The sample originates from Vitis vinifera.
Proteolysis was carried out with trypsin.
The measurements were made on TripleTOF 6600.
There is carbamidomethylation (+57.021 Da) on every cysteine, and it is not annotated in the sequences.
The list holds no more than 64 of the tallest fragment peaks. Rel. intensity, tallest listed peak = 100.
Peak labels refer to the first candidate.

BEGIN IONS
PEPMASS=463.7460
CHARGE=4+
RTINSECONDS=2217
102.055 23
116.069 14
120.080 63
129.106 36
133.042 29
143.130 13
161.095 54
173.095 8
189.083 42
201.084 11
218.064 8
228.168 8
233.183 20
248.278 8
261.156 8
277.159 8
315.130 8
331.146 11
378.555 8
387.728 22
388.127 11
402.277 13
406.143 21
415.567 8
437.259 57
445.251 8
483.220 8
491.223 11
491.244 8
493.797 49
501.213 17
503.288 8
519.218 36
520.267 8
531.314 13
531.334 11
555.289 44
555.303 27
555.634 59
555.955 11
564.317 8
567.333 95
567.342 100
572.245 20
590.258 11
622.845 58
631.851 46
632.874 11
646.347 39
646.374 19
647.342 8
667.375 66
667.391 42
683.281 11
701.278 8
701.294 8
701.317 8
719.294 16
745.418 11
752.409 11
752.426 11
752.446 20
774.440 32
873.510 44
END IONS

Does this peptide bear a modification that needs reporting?
No modifications to list.

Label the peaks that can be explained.
m/z 402.277: y3 +VRK
m/z 531.334: y4 +E
m/z 646.347: y5 +D
m/z 774.440: y6 +K
m/z 387.728: y6++
m/z 873.510: y7 +V
m/z 437.259: y7++
m/z 493.797: y8++ +I
m/z 567.342: y9++ +F
m/z 378.555: y9+++
m/z 631.851: y10++ +E
m/z 667.375: y11++ +A
m/z 445.251: y11+++
m/z 752.426: y13++ +GL
m/z 555.303: y14+++ +C
m/z 189.083: b2 +TS
m/z 406.143: b4 +CG
m/z 519.218: b5 +L
m/z 590.258: b6 +A
m/z 719.294: b7 +E
m/z 622.845: y10-H2O++
m/z 388.127: b4-H2O
m/z 501.213: b5-H2O
m/z 572.245: b6-H2O
m/z 701.294: b7-H2O
m/z 161.095: a2
m/z 491.223: a5
m/z 201.084: internal-AE
m/z 228.168: internal-VK
m/z 261.156: internal-FI
m/z 331.146: internal-CGL
m/z 102.055: immonium E
m/z 120.080: immonium F
m/z 133.042: immonium C(cam)
m/z 647.342: y5 iso1

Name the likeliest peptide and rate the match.
TSCGLAEFIVKDEVRK
Assignment confidence: 99%

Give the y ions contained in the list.
y3, y4, y5, y6, y7, y8, y9, y10, y11, y13 and y14.

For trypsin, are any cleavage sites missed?
2, after K11 and R15.

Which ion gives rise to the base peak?
mz=567.342; ion=y9++; description=the last 9 residues (FIVKDEVRK), charge 2+